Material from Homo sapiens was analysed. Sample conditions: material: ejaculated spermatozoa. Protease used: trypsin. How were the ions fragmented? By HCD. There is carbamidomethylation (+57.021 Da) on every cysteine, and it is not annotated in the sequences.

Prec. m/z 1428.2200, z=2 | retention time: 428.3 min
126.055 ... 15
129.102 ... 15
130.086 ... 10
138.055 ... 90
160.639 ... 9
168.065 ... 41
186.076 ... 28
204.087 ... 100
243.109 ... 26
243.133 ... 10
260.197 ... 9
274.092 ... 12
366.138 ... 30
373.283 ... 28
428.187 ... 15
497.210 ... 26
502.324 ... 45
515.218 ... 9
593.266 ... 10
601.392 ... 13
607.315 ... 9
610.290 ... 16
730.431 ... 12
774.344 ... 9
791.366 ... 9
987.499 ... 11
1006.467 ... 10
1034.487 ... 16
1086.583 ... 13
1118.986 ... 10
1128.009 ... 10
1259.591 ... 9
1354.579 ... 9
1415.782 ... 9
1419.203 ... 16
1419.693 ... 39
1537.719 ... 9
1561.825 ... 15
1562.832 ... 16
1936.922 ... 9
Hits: {"NQNASLYKDCVFNTLNELEVELLK isolated at M+1": 0.85}
Molecular formula: C125H200N32O42S
Matched intensity: 46%
Source protein: Protein FAM209B (FAM209B, Q5JX69)
Location: 102-125
Organism: Homo sapiens
Observed mass: 2854.425 Da (M+1 peak)
Stretches of unproven order: N1-Q2, N3-A4, L6-Y7, K8-D9, C10-V11, F12-L15, N16-E17, L23-K24
Labelled peaks:
* 129.102 = y1-H2O
* 130.086 = y1-NH3
* 243.109 = b2
* 260.197 = y2
* 373.283 = y3
* 428.187 = b4
* 497.210 = b5-H2O
* 502.324 = y4
* 515.218 = b5
* 601.392 = y5
* 610.290 = b6-H2O
* 730.431 = y6
* 774.344 = b7-NH3
* 791.366 = b7
* 1006.467 = b17++
* 1034.487 = b9
* 1086.583 = y9
* 1419.203 = precursor-NH3++
* 1419.693 = precursor-NH3++ 13C
* 1561.825 = y13
* 1562.832 = y13 13C